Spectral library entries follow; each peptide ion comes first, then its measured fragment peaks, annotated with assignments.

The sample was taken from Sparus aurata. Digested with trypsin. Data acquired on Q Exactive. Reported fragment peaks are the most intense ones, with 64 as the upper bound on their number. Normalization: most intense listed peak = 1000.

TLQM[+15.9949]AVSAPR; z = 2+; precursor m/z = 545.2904
picco 84.045 int. 219 "imm Q-NH3"
picco 84.081 int. 386
picco 86.097 int. 979 "imm L/I"
picco 88.039 int. 45
picco 101.071 int. 428 "imm Q"
picco 102.055 int. 112
picco 104.053 int. 86 "imm M"
picco 110.071 int. 176
picco 115.086 int. 59
picco 120.080 int. 135
picco 129.102 int. 1000
picco 130.086 int. 206
picco 136.075 int. 148
picco 143.117 int. 70
picco 147.112 int. 363
picco 153.101 int. 72
picco 159.076 int. 67
picco 169.133 int. 69
picco 171.112 int. 47
picco 175.118 int. 156 "y1"
picco 185.164 int. 118
picco 186.086 int. 47
picco 187.143 int. 680 "a2"
picco 195.075 int. 87
picco 197.127 int. 68 "b2-H2O"
picco 201.105 int. 89
picco 201.122 int. 89
picco 213.159 int. 98
picco 215.138 int. 168 "b2"
picco 217.136 int. 58
picco 226.118 int. 85
picco 229.100 int. 66
picco 242.148 int. 44
picco 242.185 int. 53
picco 244.164 int. 99
picco 255.144 int. 91 "y2-NH3"
picco 259.073 int. 95
picco 260.195 int. 72
picco 272.170 int. 123 "y2"
picco 276.100 int. 51
picco 330.110 int. 128
picco 343.211 int. 65 "y3"
picco 397.217 int. 78
picco 424.720 int. 60
picco 429.216 int. 314 "y8-H2O(2+)"
picco 430.239 int. 390 "y4"
picco 436.222 int. 48
picco 438.222 int. 57 "y8(2+)"
picco 529.307 int. 166 "y5"
picco 532.251 int. 58
picco 600.343 int. 308 "y6"
picco 664.267 int. 46
picco 683.380 int. 170 "y7-CH4SO"
picco 747.378 int. 151
picco 757.417 int. 100
picco 761.388 int. 74
picco 784.435 int. 73
picco 794.411 int. 56
picco 811.437 int. 154 "y8-CH4SO"
picco 828.453 int. 86
picco 848.432 int. 94
picco 875.434 int. 127 "y8"
picco 913.538 int. 44
picco 941.536 int. 41
Estimated confidence: near certain

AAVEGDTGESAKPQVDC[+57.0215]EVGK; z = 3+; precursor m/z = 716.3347
picco 159.076 int. 86 "internal TG"
picco 171.112 int. 84 "internal AV"
picco 186.123 int. 64 "y2-H2O"
picco 187.070 int. 64 "internal EG"
picco 197.128 int. 246
picco 200.138 int. 52 "internal AK"
picco 201.122 int. 272 "internal VE-CO"
picco 204.134 int. 386 "y2"
picco 213.086 int. 60
picco 226.118 int. 77 "internal PQ"
picco 229.117 int. 354 "internal VE"
picco 231.097 int. 61
picco 242.113 int. 63
picco 242.149 int. 325 "b3"
picco 248.160 int. 67
picco 258.144 int. 51
picco 272.123 int. 54
picco 274.102 int. 74 "internal GDT"
picco 275.170 int. 81
picco 284.087 int. 71 "internal EGD-H2O"
picco 288.118 int. 56 "internal TGE"
picco 290.079 int. 67 "internal C[+57.0215]E"
picco 302.097 int. 65 "internal EGD"
picco 303.202 int. 153 "y3"
picco 315.201 int. 147
picco 328.185 int. 128
picco 357.139 int. 55
picco 371.192 int. 53 "b4"
picco 385.133 int. 123
picco 388.254 int. 53
picco 403.145 int. 58 "internal EGDT"
picco 440.213 int. 56 "internal PQVD"
picco 442.021 int. 55
picco 442.155 int. 59
picco 460.167 int. 61
picco 473.233 int. 207
picco 516.243 int. 95 "y9(2+)"
picco 580.290 int. 74 "y10(2+)"
picco 592.273 int. 169 "y5"
picco 618.234 int. 65
picco 659.323 int. 113 "y12(2+)"
picco 659.826 int. 120 "y12(2+) M+1"
picco 707.296 int. 99 "y6"
picco 729.276 int. 105
picco 747.275 int. 53
picco 752.356 int. 164 "y14(2+)"
picco 802.881 int. 326 "y15(2+)"
picco 806.369 int. 92 "y7"
picco 828.353 int. 77
picco 857.373 int. 54
picco 860.393 int. 85 "y16(2+)"
picco 860.894 int. 169 "y16(2+) M+1"
picco 879.897 int. 95 "y17-H2O(2+)"
picco 888.904 int. 540 "y17(2+)"
picco 935.420 int. 51
picco 944.420 int. 196 "y18-H2O(2+)"
picco 953.425 int. 474 "y18(2+)"
picco 1002.957 int. 112 "y19(2+)"
picco 1031.478 int. 1000 "y9"
picco 1159.575 int. 120 "y10"
picco 1182.487 int. 57
picco 1230.608 int. 69 "y11"
picco 1317.645 int. 78 "y12"
picco 1318.645 int. 84 "y12 M+1"
Estimated confidence: near certain

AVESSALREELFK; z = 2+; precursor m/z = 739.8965
picco 102.055 int. 172 "imm E"
picco 104.053 int. 87
picco 110.071 int. 292
picco 115.086 int. 72
picco 120.080 int. 751 "imm F"
picco 129.065 int. 72
picco 129.102 int. 836 "y1-H2O"
picco 130.086 int. 456 "y1-NH3"
picco 136.075 int. 157
picco 138.054 int. 127
picco 143.117 int. 1000 "a2"
picco 147.112 int. 766 "y1"
picco 155.081 int. 100
picco 169.133 int. 62
picco 171.112 int. 683 "b2"
picco 173.091 int. 80
picco 175.118 int. 206
picco 183.112 int. 85
picco 185.164 int. 77
picco 197.127 int. 81
picco 199.071 int. 78
picco 200.139 int. 65
picco 201.122 int. 226 "internal VE-CO"
picco 216.097 int. 137
picco 219.079 int. 165
picco 228.133 int. 61
picco 229.117 int. 143 "internal VE"
picco 242.149 int. 89
picco 244.092 int. 62
picco 244.164 int. 96
picco 251.148 int. 104
picco 272.170 int. 90
picco 276.170 int. 71 "y2-H2O"
picco 294.179 int. 479 "y2"
picco 300.154 int. 134 "b3"
picco 318.146 int. 112
picco 358.158 int. 107
picco 407.262 int. 128 "y3"
picco 590.319 int. 192 "y10(2+)"
picco 654.839 int. 297 "y11(2+)"
picco 676.841 int. 148
picco 704.373 int. 109 "y12(2+)"
picco 707.856 int. 76
picco 708.837 int. 171
picco 730.886 int. 89 "precursor-H2O(2+)"
picco 749.391 int. 84
picco 821.449 int. 83 "y6"
picco 902.416 int. 82
picco 943.479 int. 89 "b9"
picco 1005.569 int. 117 "y8"
picco 1015.498 int. 95
picco 1044.519 int. 70 "a10"
picco 1072.521 int. 451 "b10"
picco 1092.601 int. 195 "y9"
picco 1157.605 int. 71 "a11"
picco 1162.577 int. 64
picco 1179.629 int. 308 "y10"
picco 1185.604 int. 432 "b11"
picco 1194.486 int. 78
picco 1290.658 int. 65 "y11-H2O"
picco 1291.650 int. 83 "y11-NH3"
picco 1304.679 int. 141 "a12"
picco 1308.671 int. 363 "y11"
picco 1332.672 int. 282 "b12"
Estimated confidence: near certain

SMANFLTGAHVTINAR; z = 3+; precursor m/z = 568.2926
picco 120.080 int. 979 "imm F"
picco 129.065 int. 86 "internal GA"
picco 129.102 int. 406
picco 130.086 int. 209
picco 136.075 int. 422
picco 141.065 int. 80 "internal TG-H2O"
picco 143.081 int. 1000
picco 143.117 int. 102
picco 147.112 int. 261
picco 157.133 int. 84
picco 159.076 int. 84 "internal TG"
picco 159.091 int. 104
picco 169.133 int. 88
picco 171.112 int. 102
picco 173.091 int. 75
picco 173.128 int. 141 "internal VT-CO"
picco 175.118 int. 350 "y1"
picco 183.112 int. 87 "internal VT-H2O"
picco 185.164 int. 77
picco 186.086 int. 278 "internal AN"
picco 187.070 int. 84
picco 187.143 int. 80 "internal LT-CO"
picco 191.084 int. 698 "a2"
picco 197.127 int. 168 "internal LT-H2O"
picco 199.107 int. 87
picco 201.122 int. 180 "internal VT"
picco 207.112 int. 86
picco 215.138 int. 253 "internal LT"
picco 219.079 int. 371 "b2"
picco 227.101 int. 82
picco 233.130 int. 76
picco 233.163 int. 80
picco 234.123 int. 125 "internal NF-CO"
picco 237.122 int. 218
picco 237.133 int. 110 "internal HV"
picco 244.164 int. 155
picco 262.117 int. 160 "internal NF"
picco 333.154 int. 185 "internal ANF"
picco 405.731 int. 113 "y7(2+)"
picco 440.277 int. 340
picco 469.759 int. 92 "y9(2+)"
picco 520.283 int. 258 "y10(2+)"
picco 521.247 int. 170
picco 527.748 int. 77
picco 574.328 int. 342 "y5"
picco 576.826 int. 172 "y11(2+)"
picco 604.346 int. 102
picco 618.354 int. 117
picco 620.317 int. 120
picco 650.352 int. 149 "y12(2+)"
picco 673.397 int. 257 "y6"
picco 675.384 int. 79
picco 729.830 int. 190
picco 742.896 int. 156 "y14(2+)"
picco 762.416 int. 102
picco 776.429 int. 146
picco 789.409 int. 76
picco 810.453 int. 292 "y7"
picco 825.369 int. 145
picco 881.486 int. 81 "y8"
picco 938.511 int. 320 "y9"
picco 974.455 int. 100
picco 1039.559 int. 380 "y10"
picco 1152.643 int. 101 "y11"
Estimated confidence: near certain